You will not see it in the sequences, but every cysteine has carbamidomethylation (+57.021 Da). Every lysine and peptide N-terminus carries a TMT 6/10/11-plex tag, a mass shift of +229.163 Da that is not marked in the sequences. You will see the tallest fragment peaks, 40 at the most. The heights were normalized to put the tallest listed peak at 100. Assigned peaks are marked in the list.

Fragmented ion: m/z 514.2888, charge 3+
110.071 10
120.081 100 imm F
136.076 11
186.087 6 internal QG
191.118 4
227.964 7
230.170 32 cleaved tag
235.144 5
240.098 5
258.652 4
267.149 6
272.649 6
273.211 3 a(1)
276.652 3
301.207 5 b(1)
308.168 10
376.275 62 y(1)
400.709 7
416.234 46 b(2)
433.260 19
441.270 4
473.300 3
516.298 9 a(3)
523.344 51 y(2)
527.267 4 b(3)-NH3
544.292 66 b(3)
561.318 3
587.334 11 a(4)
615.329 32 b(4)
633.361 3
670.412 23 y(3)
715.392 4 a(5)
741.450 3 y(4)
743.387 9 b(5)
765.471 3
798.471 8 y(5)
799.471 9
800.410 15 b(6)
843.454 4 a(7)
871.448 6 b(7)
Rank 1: ADQAQGAFFK - 0.99
Chemical formula: C65[13C]8H111N15[15N]2O19; Precursor mass error: -0.4 ppm; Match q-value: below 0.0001; Neutral mass: 1539.845 Da; Stretches of unproven order: none

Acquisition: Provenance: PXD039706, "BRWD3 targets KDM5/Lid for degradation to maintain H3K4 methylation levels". The material is from Drosophila melanogaster. Recorded for this sample: material: embryos; time: 18-24 h after egg laying; extract: anti-HA immunoprecipitation; mixed conditions: BRWD3-HA IP and Oregon-R control IP, 3 replicates each. The peptides come from proteins digested with trypsin. The spectra come from Orbitrap Fusion, and fragmentation was by HCD.